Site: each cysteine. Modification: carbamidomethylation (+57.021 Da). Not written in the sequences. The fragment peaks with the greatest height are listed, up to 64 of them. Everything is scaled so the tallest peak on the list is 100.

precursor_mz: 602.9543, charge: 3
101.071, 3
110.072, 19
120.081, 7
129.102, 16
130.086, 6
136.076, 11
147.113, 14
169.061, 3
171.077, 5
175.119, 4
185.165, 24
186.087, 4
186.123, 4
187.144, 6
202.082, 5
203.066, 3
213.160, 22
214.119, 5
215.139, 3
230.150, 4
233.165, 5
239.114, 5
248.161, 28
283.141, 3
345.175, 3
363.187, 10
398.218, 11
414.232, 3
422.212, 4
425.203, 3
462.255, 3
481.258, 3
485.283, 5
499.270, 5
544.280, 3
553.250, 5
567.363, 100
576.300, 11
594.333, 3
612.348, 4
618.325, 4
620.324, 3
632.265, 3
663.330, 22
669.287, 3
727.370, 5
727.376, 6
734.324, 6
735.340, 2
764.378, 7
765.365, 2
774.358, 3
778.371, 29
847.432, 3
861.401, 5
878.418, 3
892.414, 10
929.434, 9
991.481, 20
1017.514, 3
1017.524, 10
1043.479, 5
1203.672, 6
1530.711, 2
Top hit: LFHTIDSDNTSNVDTK
P(correct): 0.99
Mods: none
Molecular formula: C76H119N21O30
Backbone bonds with an ion: 12 of 15
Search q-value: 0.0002
Protein: N-terminal EF-hand calcium-binding protein 2 (necab2, A3KQL1)
Observed mass: 1805.841 Da
Residues the ladder does not order: L1-H3, S7-D8
Fragment annotation: imm H at 110.072, imm F at 120.081, y1-18 at 129.102, y1-17 at 130.086, y1 at 147.113, y2-18 at 230.150, a2 at 233.165, y2 at 248.161, y3-18 at 345.175, y3 at 363.187, b3 at 398.218, y4 at 462.255, b4-18 at 481.258, b4 at 499.270, y5 at 576.300, b5-18 at 594.333, b5 at 612.348, y6 at 663.330, b6 at 727.376, y7 at 764.378, y8-17 at 861.401, y8 at 878.418, b8 at 929.434, b9 at 1043.479

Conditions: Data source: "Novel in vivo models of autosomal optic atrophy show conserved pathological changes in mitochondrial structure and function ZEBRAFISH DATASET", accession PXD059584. Organism: Danio rerio. Recorded for this sample: material: larval heads. Protein digestion was performed with trypsin. Acquisition instrument: Q Exactive. These are deconvoluted peaks, so an ion of higher charge, the precursor included, can appear at its 1+ m/z.